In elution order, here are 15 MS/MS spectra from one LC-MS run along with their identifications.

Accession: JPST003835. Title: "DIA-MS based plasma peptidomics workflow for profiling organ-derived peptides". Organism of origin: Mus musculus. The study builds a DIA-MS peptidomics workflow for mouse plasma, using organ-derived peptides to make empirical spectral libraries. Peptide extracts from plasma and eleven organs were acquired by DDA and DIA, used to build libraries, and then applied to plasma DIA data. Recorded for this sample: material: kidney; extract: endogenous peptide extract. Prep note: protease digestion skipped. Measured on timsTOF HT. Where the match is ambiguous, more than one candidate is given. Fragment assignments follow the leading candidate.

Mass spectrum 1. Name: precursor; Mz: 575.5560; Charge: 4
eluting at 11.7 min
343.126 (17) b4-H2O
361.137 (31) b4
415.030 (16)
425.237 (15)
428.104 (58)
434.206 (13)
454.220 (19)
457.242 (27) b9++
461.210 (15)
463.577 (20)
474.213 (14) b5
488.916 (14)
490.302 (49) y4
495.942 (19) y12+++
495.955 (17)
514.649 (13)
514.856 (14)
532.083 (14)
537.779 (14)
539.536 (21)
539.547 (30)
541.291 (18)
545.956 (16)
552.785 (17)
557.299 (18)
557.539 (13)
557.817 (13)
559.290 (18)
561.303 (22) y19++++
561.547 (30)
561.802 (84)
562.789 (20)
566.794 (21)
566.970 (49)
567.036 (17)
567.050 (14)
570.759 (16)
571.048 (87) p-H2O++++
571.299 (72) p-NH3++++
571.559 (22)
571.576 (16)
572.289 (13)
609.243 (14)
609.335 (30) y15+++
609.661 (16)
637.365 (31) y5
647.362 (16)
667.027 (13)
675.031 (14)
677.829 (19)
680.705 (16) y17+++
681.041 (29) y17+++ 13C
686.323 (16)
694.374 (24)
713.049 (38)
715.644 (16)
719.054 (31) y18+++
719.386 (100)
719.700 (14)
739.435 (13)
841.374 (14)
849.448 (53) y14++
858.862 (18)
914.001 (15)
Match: GSDTIKPDVNKSKEYFSKQK
Certainty: 0.90
Monoisotopic mass: 2298.1856 Da
Explained intensity: 33%
Cleavages seen: 10 of 19

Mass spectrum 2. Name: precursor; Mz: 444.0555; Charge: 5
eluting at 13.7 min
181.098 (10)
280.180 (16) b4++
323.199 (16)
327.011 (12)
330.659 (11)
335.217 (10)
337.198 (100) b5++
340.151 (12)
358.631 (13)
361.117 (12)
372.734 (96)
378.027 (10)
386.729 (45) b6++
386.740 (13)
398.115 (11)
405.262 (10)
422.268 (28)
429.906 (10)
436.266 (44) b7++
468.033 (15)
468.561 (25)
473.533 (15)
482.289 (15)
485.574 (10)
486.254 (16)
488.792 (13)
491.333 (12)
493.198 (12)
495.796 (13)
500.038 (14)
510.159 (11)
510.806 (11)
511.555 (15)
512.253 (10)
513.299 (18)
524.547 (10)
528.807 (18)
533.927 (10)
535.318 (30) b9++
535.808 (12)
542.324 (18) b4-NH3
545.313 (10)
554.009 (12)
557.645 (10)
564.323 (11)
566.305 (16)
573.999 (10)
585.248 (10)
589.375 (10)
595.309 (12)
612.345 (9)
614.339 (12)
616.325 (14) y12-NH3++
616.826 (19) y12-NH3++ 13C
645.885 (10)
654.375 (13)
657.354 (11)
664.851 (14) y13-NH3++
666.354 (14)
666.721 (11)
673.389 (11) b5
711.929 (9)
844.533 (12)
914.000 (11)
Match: RRFVNVVPTFGKKKGPNANS
Certainty: 0.90
Monoisotopic mass: 2215.2338 Da
Explained intensity: 29%
Cleavages seen: 5 of 19

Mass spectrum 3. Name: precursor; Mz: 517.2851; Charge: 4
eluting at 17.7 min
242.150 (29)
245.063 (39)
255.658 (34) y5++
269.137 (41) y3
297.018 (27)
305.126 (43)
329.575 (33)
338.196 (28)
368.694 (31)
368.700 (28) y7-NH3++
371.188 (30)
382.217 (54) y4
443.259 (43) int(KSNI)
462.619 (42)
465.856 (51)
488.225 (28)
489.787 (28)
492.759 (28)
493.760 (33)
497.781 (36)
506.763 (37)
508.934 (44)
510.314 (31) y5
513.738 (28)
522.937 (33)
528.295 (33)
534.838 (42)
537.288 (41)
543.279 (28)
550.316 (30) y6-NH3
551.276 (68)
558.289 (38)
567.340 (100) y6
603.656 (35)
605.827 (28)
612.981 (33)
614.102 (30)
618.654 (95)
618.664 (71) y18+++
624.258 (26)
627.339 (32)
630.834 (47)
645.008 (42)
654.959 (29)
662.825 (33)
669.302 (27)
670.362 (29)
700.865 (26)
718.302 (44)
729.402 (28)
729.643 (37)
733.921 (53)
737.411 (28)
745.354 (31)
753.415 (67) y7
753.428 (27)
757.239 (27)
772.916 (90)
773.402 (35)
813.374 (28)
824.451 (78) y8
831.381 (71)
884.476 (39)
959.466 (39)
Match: VLSGEDKSNIKAAWGKIGGH-[Amidated]
Certainty: 0.90
Monoisotopic mass: 2065.1069 Da
Explained intensity: 23%
Cleavages seen: 7 of 19

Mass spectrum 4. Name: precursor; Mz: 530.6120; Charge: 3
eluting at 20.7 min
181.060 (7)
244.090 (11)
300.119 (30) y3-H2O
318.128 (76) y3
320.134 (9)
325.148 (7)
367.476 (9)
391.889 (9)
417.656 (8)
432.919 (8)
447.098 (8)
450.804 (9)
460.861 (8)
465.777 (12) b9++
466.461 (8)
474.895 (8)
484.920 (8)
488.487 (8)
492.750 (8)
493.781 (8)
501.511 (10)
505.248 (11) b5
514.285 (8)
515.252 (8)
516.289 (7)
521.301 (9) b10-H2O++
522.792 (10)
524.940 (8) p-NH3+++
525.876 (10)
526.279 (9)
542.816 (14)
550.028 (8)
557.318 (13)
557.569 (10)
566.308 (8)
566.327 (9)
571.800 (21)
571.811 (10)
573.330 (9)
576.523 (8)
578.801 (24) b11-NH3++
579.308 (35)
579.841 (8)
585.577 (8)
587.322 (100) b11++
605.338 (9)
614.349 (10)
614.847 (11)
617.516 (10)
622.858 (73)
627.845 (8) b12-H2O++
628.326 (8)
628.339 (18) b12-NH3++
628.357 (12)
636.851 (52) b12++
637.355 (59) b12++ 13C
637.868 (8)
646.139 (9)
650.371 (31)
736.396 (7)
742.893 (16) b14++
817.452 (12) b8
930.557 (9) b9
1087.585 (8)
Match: STGKMKALIENVPDS
Certainty: 0.90
Monoisotopic mass: 1588.8131 Da
Explained intensity: 44%
Cleavages seen: 6 of 14

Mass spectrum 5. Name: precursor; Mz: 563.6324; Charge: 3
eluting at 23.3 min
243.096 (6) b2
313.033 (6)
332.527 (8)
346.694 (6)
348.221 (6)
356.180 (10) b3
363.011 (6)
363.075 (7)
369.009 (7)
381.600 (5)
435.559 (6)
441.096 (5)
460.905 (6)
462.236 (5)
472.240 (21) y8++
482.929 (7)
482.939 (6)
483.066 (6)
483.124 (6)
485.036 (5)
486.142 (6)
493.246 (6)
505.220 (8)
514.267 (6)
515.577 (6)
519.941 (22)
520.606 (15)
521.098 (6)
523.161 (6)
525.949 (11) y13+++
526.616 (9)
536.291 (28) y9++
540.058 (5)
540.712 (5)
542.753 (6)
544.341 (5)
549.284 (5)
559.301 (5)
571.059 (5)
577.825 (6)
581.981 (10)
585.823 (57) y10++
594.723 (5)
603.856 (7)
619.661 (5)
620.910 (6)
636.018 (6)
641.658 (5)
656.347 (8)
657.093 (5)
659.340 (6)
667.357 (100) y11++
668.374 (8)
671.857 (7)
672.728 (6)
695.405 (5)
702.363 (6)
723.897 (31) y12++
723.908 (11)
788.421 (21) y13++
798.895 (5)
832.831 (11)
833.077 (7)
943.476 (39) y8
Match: [Acetyl]-AELYVKPGNKERGW
Certainty: 0.90
Monoisotopic mass: 1687.8682 Da
Explained intensity: 47%
Cleavages seen: 6 of 13

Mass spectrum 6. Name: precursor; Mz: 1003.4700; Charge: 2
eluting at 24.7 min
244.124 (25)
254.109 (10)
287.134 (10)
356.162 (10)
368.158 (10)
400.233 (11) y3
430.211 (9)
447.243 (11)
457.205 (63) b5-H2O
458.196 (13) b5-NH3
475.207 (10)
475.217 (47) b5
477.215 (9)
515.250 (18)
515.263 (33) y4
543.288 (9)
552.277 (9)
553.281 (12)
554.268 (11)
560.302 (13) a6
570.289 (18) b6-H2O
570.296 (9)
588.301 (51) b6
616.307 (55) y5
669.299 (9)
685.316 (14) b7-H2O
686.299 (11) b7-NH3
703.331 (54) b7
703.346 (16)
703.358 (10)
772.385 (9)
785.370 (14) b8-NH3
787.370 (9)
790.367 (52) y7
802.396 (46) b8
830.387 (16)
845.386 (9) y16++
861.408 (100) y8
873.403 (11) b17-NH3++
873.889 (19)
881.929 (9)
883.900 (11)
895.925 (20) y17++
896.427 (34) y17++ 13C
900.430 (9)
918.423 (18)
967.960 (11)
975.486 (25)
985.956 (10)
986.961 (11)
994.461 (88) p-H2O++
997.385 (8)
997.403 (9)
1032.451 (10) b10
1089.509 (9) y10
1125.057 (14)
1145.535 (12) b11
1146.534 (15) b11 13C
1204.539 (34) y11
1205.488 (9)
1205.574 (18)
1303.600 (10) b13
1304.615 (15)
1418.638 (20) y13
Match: TNTSALDVDDIASSTDRPQ
Certainty: 0.99
Monoisotopic mass: 2004.9236 Da
Explained intensity: 66%
Cleavages seen: 14 of 18

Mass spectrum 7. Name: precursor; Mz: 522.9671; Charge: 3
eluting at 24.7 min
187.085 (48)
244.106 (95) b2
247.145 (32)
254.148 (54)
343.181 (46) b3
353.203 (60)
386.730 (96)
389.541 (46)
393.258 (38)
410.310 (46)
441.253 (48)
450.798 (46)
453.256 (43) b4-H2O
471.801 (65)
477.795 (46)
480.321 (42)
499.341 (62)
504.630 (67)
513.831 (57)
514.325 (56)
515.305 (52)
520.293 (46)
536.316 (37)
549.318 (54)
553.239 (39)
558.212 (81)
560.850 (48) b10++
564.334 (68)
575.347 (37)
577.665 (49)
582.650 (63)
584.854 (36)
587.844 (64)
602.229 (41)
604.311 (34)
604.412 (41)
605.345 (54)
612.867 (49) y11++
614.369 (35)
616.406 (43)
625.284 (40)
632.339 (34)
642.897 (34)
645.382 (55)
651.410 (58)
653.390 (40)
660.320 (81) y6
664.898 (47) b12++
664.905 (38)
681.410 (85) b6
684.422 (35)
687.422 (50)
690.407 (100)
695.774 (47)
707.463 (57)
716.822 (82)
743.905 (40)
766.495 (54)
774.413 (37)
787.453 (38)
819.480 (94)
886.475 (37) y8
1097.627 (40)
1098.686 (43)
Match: GWVKPIIIGRHAYG
Certainty: 0.90
Monoisotopic mass: 1565.8831 Da
Explained intensity: 16%
Cleavages seen: 6 of 13

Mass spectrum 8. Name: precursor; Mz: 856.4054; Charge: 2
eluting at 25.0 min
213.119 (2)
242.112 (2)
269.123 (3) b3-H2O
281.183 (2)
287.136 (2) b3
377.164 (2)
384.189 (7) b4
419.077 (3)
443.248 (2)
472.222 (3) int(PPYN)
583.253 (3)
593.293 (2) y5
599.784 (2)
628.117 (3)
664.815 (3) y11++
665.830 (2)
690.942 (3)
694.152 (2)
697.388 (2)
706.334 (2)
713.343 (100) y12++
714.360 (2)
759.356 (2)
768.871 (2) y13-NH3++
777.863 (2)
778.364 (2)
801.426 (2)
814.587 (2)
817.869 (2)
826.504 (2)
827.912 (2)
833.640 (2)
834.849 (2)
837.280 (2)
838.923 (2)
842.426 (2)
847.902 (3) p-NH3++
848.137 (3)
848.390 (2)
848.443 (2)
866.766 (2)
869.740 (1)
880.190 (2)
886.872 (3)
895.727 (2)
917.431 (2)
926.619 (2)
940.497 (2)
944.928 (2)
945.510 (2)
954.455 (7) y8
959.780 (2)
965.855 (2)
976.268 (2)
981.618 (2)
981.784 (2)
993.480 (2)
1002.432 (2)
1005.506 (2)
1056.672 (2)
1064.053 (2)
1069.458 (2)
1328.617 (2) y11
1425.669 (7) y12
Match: ASQPPYNPTYMDSLK
Certainty: 0.90
Monoisotopic mass: 1710.7923 Da
Explained intensity: 59%
Cleavages seen: 4 of 14

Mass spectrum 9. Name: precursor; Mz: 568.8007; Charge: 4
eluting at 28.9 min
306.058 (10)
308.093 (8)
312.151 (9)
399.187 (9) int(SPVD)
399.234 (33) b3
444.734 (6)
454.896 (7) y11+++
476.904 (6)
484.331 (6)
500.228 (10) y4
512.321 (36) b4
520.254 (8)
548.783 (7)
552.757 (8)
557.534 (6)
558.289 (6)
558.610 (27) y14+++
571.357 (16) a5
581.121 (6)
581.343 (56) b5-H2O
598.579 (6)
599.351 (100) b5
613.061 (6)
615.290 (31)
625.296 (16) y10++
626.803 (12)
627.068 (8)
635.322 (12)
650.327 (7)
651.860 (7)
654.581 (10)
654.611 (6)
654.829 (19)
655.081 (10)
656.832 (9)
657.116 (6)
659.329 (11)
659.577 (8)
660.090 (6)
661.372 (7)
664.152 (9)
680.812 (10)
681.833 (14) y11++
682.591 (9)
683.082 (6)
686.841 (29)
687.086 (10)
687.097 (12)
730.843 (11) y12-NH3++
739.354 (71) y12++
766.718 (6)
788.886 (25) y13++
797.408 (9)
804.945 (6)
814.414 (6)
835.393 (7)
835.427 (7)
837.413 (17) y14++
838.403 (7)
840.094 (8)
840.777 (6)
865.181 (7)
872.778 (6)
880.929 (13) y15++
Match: REILSPVDIIDRNNHHNMV
Certainty: 0.90
Monoisotopic mass: 2271.1542 Da
Explained intensity: 52%
Cleavages seen: 8 of 18

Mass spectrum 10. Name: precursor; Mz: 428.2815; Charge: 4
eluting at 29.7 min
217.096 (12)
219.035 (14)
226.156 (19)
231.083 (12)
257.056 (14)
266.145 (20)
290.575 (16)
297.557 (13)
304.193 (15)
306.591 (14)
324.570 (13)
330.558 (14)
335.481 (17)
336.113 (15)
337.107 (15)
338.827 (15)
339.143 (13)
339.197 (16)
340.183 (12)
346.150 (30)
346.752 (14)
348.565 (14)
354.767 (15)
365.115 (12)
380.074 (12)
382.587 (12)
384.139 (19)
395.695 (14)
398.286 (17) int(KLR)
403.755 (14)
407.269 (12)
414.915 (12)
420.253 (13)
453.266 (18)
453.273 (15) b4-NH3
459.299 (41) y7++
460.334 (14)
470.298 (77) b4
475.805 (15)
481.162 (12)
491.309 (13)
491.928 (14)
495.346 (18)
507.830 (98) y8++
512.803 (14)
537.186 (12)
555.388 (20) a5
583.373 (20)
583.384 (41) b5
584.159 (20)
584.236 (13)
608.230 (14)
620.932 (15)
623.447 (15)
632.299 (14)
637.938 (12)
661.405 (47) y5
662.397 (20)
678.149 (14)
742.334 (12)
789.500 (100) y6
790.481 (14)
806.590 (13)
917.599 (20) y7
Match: KVELLLPKKLRPLY
Certainty: 0.90
Monoisotopic mass: 1709.0967 Da
Explained intensity: 37%
Cleavages seen: 6 of 13

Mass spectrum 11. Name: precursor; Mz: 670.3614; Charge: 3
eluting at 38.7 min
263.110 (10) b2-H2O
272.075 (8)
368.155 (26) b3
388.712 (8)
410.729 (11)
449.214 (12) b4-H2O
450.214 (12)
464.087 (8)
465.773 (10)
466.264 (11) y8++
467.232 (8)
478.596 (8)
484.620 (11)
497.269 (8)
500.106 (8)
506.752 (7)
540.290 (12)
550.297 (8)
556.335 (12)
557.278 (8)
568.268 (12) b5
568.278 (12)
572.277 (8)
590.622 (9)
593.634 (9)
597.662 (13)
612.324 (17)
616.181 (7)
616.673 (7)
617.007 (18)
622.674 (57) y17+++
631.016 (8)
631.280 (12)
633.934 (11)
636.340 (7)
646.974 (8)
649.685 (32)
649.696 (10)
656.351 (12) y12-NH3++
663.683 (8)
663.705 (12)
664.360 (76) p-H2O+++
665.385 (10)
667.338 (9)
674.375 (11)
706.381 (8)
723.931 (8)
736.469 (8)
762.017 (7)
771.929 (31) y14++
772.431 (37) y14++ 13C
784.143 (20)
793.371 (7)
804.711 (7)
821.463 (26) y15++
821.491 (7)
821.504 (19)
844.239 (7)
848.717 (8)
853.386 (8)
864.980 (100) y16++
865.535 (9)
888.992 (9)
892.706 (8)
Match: [Acetyl]-THSVTLRGPSPWGFRLVG
Certainty: 0.90
Monoisotopic mass: 2008.0643 Da
Explained intensity: 44%
Cleavages seen: 6 of 17

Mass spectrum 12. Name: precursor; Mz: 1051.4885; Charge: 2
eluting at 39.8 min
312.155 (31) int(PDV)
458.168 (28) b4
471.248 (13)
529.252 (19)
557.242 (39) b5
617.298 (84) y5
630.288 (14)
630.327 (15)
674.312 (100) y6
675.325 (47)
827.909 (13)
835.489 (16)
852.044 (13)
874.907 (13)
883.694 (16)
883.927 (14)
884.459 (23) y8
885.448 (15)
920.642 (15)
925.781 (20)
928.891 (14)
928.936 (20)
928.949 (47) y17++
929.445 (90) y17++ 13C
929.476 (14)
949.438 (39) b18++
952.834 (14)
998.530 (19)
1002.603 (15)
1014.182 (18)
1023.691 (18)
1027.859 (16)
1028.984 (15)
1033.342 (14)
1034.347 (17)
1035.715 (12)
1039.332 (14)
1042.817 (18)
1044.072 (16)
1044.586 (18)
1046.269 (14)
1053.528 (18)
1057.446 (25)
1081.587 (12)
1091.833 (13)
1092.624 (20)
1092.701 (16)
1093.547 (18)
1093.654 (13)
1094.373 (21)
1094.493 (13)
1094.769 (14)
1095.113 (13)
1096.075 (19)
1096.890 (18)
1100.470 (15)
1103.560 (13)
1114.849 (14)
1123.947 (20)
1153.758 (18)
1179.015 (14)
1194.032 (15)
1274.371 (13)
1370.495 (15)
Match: NMPDVPSHPQDPLGPSLDW
Certainty: 0.90
Monoisotopic mass: 2100.9575 Da
Explained intensity: 35%
Cleavages seen: 7 of 18

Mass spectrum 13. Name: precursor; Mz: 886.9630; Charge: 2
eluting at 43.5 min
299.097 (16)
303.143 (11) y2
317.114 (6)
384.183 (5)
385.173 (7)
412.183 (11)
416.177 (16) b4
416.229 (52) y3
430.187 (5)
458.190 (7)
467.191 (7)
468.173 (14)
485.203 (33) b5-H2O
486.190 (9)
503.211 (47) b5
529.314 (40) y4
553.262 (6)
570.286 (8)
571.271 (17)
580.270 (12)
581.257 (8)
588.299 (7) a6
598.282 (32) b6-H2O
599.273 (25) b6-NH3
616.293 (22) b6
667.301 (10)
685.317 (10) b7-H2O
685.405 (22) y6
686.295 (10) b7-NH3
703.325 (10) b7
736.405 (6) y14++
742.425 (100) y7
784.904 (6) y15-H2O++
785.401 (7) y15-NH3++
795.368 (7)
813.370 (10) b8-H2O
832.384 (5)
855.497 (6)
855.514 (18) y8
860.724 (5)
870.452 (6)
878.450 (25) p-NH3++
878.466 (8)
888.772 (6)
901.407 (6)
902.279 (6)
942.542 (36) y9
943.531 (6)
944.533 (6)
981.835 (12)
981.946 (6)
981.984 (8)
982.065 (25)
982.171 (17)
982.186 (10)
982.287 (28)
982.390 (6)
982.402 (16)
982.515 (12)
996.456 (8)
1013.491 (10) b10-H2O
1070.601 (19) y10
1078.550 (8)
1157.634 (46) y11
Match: SVDNSISQSIGGVILFH
Certainty: 0.99
Monoisotopic mass: 1771.9105 Da
Explained intensity: 63%
Cleavages seen: 12 of 16

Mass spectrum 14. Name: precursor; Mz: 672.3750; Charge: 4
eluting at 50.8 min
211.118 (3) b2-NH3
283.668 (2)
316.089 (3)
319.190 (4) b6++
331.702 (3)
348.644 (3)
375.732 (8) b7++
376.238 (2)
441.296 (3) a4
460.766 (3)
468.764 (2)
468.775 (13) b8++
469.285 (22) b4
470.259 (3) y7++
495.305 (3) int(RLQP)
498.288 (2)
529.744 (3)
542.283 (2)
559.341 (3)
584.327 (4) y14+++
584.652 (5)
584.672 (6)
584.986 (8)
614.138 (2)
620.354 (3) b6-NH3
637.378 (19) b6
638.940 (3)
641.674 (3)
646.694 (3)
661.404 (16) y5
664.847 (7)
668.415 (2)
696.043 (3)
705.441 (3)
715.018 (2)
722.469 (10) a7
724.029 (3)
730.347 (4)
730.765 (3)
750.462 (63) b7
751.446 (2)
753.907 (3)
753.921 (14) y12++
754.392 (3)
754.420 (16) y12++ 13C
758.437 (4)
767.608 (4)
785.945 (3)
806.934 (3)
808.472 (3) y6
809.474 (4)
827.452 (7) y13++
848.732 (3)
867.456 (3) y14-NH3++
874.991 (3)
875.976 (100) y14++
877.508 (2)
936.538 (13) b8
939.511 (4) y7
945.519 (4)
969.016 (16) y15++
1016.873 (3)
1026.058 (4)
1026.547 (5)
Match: ARLQPALWPFPRSVQMFPRLLY
Certainty: 0.90
Monoisotopic mass: 2685.4730 Da
Explained intensity: 72%
Cleavages seen: 9 of 21

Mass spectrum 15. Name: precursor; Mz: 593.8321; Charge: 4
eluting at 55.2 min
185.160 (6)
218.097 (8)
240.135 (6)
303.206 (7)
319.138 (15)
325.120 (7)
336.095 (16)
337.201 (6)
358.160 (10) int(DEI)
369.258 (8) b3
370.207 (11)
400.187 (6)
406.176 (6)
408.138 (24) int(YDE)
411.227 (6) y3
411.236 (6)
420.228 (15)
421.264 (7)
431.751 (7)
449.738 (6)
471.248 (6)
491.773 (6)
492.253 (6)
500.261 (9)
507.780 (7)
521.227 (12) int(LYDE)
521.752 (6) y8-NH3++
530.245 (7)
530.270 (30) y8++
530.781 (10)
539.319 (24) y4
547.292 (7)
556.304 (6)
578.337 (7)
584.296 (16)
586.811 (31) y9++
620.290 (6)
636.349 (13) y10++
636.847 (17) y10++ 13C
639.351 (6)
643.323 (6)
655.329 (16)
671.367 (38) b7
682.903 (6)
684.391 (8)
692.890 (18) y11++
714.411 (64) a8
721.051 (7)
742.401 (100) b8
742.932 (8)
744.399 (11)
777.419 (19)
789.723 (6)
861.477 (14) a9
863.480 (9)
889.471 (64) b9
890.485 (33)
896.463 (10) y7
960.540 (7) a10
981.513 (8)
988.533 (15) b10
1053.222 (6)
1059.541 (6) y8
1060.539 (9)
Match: VLRGMGGAFVLVLYDEIKKYT
Certainty: 0.99
Monoisotopic mass: 2371.2974 Da
Explained intensity: 57%
Cleavages seen: 11 of 20